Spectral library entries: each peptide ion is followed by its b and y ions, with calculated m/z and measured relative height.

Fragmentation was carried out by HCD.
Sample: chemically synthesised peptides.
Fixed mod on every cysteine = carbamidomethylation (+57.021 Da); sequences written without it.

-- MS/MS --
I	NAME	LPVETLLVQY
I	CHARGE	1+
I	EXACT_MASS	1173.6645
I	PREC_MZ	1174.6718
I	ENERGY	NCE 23
310.140 = 2 y2
409.208 = 3 y3
439.255 = 4 b4
522.292 = 5 y4
540.303 = 14 b5
635.376 = 13 y5
653.387 = 49 b6
736.424 = 3 y6
766.471 = 60 b7
865.539 = 100 b8
993.598 = 44 b9

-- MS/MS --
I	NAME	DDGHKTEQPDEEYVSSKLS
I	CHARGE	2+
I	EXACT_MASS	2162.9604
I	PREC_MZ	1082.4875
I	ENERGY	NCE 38
110.071 = 100 imm H
219.134 = 6 y2
231.061 = 6 b2
347.229 = 33 y3
425.142 = 86 b4
434.261 = 19 y4
521.293 = 19 y5
553.237 = 88 b5
562.236 = 28 b10(2+)
626.757 = 24 b11(2+)
654.284 = 32 b6
691.279 = 61 b12(2+)
772.810 = 12 b13(2+)
783.327 = 35 b7
911.385 = 82 b8
1123.465 = 14 b10
1252.508 = 7 b11
1253.590 = 10 y11
1381.550 = 10 b12

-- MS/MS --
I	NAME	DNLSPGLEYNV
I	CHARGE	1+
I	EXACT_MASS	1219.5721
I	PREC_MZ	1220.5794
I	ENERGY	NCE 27
230.077 = 5 b2
343.161 = 4 b3
395.193 = 3 y3
430.193 = 6 b4
697.352 = 4 b7
791.393 = 100 y7
826.394 = 6 b8
878.425 = 12 y8
989.457 = 5 b9

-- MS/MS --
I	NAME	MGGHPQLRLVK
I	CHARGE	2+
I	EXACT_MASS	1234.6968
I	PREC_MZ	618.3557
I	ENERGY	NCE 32
147.113 = 10 y1
246.091 = 1 b3
246.181 = 4 y2
359.265 = 2 y3
383.150 = 41 b4
427.285 = 7 y7(2+)
439.227 = 10 b8(2+)
480.202 = 2 b5
495.769 = 10 b9(2+)
515.366 = 3 y4
524.325 = 4 y9(2+)
545.303 = 15 b10(2+)
552.835 = 9 y10(2+)
608.261 = 2 b6
628.450 = 3 y5
756.509 = 4 y6
853.562 = 100 y7
877.446 = 2 b8
990.530 = 3 b9
1089.599 = 3 b10
1104.664 = 3 y10

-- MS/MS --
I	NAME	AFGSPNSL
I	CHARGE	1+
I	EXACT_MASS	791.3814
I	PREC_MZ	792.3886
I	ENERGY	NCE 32
219.113 = 11 b2
219.134 = 4 y2
276.134 = 7 b3
333.177 = 8 y3
363.166 = 5 b4
430.230 = 100 y4
517.262 = 7 y5
574.262 = 5 b6
661.294 = 4 b7

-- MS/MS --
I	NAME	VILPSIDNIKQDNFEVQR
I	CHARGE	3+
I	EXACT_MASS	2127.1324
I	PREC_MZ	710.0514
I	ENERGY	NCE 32
175.119 = 17 y1
213.160 = 100 b2
303.178 = 8 y2
326.244 = 7 b3
402.246 = 12 y3
423.297 = 3 b4
531.289 = 10 y4
582.294 = 7 y9(2+)
638.836 = 3 y10(2+)
678.357 = 11 y5
695.857 = 8 y11(2+)
753.371 = 13 y12(2+)
792.400 = 18 y6
809.913 = 15 y13(2+)
852.483 = 4 b8
853.429 = 30 y14(2+)
901.955 = 91 y15(2+)
907.427 = 20 y7
958.497 = 30 y16(2+)
1035.485 = 34 y8
1163.580 = 32 y9
1276.664 = 6 y10
1390.707 = 5 y11
1505.734 = 5 y12